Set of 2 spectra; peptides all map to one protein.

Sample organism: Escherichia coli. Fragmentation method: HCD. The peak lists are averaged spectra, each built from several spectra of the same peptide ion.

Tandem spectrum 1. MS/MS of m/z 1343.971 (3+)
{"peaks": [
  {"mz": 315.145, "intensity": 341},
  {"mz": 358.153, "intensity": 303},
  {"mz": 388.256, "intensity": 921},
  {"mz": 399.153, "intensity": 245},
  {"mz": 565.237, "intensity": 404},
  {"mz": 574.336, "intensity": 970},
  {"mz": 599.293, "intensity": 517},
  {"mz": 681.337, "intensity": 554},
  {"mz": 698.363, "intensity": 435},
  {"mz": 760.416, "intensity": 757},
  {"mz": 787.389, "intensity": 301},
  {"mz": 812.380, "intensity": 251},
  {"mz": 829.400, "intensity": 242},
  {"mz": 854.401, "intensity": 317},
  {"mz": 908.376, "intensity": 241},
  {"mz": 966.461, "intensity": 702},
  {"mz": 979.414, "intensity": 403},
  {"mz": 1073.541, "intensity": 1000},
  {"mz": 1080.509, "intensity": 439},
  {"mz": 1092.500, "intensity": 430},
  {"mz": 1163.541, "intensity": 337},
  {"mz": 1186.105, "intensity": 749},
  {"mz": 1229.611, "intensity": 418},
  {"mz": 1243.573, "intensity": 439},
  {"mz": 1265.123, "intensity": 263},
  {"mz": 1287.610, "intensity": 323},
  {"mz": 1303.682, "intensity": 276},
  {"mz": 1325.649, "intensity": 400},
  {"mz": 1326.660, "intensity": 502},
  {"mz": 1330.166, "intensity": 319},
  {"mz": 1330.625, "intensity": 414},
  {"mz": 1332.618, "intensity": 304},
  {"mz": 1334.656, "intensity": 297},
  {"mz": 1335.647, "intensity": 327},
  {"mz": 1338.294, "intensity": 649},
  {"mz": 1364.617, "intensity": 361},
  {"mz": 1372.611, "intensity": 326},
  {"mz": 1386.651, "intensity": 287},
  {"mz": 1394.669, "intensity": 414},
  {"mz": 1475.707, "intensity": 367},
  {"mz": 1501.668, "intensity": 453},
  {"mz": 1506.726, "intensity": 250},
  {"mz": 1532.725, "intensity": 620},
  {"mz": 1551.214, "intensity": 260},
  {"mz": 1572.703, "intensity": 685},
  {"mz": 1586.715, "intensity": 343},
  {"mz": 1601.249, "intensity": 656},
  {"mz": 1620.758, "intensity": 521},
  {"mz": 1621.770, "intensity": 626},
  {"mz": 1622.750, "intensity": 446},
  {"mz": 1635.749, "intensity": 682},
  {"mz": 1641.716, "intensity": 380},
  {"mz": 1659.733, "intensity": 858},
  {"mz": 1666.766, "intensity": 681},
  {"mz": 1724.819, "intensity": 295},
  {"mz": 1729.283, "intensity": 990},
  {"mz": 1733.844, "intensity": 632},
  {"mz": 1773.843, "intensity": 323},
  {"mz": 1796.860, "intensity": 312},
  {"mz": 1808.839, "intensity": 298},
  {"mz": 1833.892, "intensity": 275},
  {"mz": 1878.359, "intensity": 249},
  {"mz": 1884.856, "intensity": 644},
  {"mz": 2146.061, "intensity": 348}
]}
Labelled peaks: internal WQ at 315.145, b3 at 358.153, y3 at 388.256, y4 at 574.336, b5 at 599.293, b6-NH3 at 681.337, b6 at 698.363, y5 at 760.416, b7-NH3 at 812.380, b7 at 829.400, b8 at 966.461, y17++ at 1073.541, b9 at 1080.509, y19++ at 1186.105, y20++ at 1229.611, b10 at 1243.573, y21++ at 1265.123, y10 at 1303.682, p-NH3+++ at 1338.294, b11 at 1372.611, y24++ at 1475.707, b12 at 1501.668, y25++ at 1532.725, b13 at 1572.703, y26++ at 1601.249, b28++ at 1635.749, b14-H2O at 1641.716, b14 at 1659.733, y27++ at 1666.766, b31++ at 1878.359, b16 at 1884.856, y17 at 2146.061
Sequence: GNWQLVMHNYEEASPQPC[+57.0215]AMNLRPFEAVWWLQK [confident, 99%]

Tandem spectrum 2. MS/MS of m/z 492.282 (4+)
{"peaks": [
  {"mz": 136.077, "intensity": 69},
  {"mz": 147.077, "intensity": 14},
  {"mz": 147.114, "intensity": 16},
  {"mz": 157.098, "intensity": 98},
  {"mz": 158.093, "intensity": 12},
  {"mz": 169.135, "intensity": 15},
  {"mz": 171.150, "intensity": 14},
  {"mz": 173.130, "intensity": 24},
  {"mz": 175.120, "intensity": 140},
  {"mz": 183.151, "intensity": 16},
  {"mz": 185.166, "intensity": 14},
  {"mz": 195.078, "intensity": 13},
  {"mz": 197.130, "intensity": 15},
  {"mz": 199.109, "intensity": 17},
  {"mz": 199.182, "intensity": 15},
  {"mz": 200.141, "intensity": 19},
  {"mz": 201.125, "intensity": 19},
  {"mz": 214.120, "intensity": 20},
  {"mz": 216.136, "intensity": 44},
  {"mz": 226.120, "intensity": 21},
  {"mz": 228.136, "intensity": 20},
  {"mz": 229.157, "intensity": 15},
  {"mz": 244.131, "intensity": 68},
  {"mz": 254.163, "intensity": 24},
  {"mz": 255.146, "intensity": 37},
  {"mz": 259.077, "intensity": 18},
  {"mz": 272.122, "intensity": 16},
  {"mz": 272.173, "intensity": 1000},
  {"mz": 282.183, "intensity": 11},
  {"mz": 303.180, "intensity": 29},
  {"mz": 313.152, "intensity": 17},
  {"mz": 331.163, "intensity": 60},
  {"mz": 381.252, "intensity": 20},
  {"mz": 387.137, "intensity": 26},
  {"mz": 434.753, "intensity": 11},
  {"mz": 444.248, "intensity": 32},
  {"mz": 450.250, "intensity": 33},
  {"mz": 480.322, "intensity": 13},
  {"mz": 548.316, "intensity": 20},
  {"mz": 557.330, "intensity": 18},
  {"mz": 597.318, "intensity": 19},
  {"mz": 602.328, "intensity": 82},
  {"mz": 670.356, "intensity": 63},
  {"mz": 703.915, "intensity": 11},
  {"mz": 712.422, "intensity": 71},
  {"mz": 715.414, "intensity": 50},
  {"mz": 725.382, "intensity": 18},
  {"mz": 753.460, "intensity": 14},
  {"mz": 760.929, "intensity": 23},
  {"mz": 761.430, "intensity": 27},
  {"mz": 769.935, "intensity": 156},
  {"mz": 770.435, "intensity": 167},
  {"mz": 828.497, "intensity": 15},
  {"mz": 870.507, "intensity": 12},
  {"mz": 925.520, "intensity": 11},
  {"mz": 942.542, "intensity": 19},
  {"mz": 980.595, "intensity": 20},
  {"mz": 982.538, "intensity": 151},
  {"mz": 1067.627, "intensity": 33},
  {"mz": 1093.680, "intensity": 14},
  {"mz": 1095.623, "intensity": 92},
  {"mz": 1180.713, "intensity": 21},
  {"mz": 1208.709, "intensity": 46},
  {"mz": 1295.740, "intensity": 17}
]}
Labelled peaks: b2 at 157.098, y1-NH3 at 158.093, internal IS-CO at 173.130, y1 at 175.120, internal NL-CO at 200.141, internal IS at 201.125, internal VN at 214.120, internal SK at 216.136, internal NL at 228.136, a3 at 244.131, y2-H2O at 254.163, y2-NH3 at 255.146, b3 at 272.122, y2 at 272.173, internal SKD-H2O at 313.152, internal SKD at 331.163, internal ISKD at 444.248, y5 at 602.328, y6 at 715.414, y7 at 828.497, b9 at 925.520, y8 at 942.542
Sequence: GVDGLRLDVVNLISKDPR [confident, 99%]

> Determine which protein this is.
Trehalose-6-phosphate hydrolase (treC, P28904).

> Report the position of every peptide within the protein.
GVDGLRLDVVNLISKDPR (193-210), GNWQLVMHNYEEASPQPCAMNLRPFEAVWWLQK (519-551).

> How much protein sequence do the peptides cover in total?
51 of its 551 residues (9%).